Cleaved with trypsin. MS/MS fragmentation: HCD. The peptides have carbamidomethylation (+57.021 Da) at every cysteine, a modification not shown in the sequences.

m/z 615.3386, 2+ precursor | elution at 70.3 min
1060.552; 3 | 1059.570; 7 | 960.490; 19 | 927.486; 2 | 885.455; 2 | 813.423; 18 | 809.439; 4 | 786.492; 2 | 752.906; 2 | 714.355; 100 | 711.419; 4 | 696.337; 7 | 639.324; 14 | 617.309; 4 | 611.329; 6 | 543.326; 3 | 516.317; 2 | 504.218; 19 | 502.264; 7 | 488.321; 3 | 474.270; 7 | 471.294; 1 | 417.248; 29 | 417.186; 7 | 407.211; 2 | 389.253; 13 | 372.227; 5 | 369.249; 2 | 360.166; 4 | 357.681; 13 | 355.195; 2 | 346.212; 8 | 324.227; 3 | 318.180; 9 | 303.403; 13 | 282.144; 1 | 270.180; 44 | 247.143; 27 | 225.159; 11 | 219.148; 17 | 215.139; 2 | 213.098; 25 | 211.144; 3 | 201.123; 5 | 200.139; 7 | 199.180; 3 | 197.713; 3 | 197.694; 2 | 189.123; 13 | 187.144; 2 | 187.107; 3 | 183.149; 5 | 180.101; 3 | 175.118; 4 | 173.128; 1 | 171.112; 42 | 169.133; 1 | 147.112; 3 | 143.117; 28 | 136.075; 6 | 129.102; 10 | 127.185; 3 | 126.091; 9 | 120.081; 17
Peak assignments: y2 at 213.098, y3 at 360.166, y4 at 417.186, y5 at 504.218, y6 at 617.309, y7 at 714.355, y7++ at 357.681, y8 at 813.423, y8++ at 407.211, y9 at 960.490, b2 at 171.112, b3 at 270.180, b4 at 417.248, b5 at 516.317, y7-H2O at 696.337, a2 at 143.117, a4 at 389.253, a5 at 488.321, int. IS-CO at 173.128, int. PI-CO at 183.149, int. IS at 201.123, int. PI at 211.144, int. VF-CO at 219.148, int. VF at 247.143, int. VVF at 346.212, int. PISG at 355.195, int. PISGF at 502.264, int. PISGFH at 639.324, immonium F at 120.081
Likeliest peptide: AVVFVPISGFHG
Match probability: 0.99
Molecular formula: C60H88N14O14 | Monoisotopic mass: 1228.6604 Da | Explained intensity: 75% | Bond coverage: 9 of 11 | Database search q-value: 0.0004 | Neutral mass: 1228.663 Da